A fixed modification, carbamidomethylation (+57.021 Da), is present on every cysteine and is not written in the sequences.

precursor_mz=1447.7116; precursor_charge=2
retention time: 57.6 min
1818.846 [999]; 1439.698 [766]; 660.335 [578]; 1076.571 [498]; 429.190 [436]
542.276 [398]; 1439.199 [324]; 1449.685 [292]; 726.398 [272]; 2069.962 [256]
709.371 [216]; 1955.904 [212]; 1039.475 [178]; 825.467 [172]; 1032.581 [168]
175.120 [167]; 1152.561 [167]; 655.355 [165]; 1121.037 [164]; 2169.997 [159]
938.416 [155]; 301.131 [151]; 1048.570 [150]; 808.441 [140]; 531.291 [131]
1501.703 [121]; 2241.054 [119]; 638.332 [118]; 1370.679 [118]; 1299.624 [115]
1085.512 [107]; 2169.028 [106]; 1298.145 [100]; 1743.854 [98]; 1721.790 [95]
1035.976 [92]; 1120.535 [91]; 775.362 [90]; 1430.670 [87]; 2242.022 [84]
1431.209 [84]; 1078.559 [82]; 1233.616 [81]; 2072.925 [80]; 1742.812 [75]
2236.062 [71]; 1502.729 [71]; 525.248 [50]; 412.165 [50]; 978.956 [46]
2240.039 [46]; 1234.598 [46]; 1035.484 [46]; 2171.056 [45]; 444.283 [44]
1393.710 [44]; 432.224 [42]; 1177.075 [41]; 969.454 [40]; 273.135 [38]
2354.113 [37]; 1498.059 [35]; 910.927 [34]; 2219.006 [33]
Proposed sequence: NWQLLAVNHPGYMAFLTYDEVQER, 99%
Modifications: none
Intensity explained: 80%
Cleavages seen: 19 of 23
Taxon: Homo sapiens
Stretches of unproven order: N1-W2, G11-Y12, T17-Y18, Q22-E23
Fragment ions: y1 175.120, a2 273.135, b2 301.131, b3-NH3 412.165, b3 429.190, y3 432.224, b4-NH3 525.248, y4 531.291, b4 542.276, b5-NH3 638.332, b5 655.355, y5 660.335, b6-NH3 709.371, b6 726.398, y6 775.362, b7-NH3 808.441, b7 825.467, y16-H2O 2+ 969.454, y17 2+ 1035.484, y17 2+ iso1 1035.976, y8 1039.475, a9 1048.570, b9 1076.571, y19 2+ 1120.535, y19 2+ iso1 1121.037, y9 1152.561, y20 2+ 1177.075, y21 2+ 1233.616, y10 1299.624, y11 1370.679, b12 1393.710, p-NH3 2+ 1439.199, p-NH3 2+ iso1 1439.698, y12 1501.703, y14 1721.790, y15 1818.846, y16 1955.904, y17 2069.962, y18 2169.028, y19 2240.039, y19 iso1 2241.054

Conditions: The sample under study is from Homo sapiens. Protein digestion was performed with trypsin. Fragmented using HCD.